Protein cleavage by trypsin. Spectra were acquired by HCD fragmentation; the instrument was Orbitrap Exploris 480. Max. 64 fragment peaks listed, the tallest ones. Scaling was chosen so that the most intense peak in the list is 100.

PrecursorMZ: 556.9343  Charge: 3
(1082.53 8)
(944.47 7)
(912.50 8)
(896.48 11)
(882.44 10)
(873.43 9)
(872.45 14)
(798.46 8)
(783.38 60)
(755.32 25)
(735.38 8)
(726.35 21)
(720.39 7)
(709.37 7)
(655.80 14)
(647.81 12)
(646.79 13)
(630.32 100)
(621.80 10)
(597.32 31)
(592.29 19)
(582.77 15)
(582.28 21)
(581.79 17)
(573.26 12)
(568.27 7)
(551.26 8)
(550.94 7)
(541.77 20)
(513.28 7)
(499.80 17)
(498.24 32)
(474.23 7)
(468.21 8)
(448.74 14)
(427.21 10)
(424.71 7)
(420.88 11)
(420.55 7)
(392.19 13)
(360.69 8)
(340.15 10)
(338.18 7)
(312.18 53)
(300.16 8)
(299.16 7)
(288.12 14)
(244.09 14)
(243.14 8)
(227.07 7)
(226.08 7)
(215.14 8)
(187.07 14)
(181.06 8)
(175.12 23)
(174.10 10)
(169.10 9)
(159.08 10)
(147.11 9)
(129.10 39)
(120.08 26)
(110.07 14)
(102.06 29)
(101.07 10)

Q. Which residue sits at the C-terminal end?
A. R, arginine.

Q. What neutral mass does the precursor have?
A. It is 1667.781 Da, since (m/z − 1.00728) × 3 gives that value.

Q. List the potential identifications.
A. QDLETGELGEVADHR - 0.99

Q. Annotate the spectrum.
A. 101.07 a1; 102.06 imm(E); 110.07 imm(H); 159.08 internal-TG; 175.12 y1; 187.07 internal-GE; 215.14 internal-LE-CO; 226.08 b2-H2O; 227.07 b2-NH3; 243.14 internal-LE; 244.09 b2; 288.12 internal-ETG; 299.16 y5²⁺; 300.16 internal-GEL; 312.18 y2; 340.15 b3-NH3; 392.19 y7²⁺; 427.21 y3; 448.74 y8²⁺; 468.21 b4-H2O; 498.24 y4; 541.77 y10²⁺; 550.94 precursor-H2O³⁺; 551.26 precursor-NH3³⁺; 592.29 y11²⁺; 597.32 y5; 647.81 y12-H2O²⁺; 726.35 y6; 755.32 b7-H2O; 783.38 y7; 896.48 y8; 1082.53 y10

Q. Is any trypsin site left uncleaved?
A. None were missed.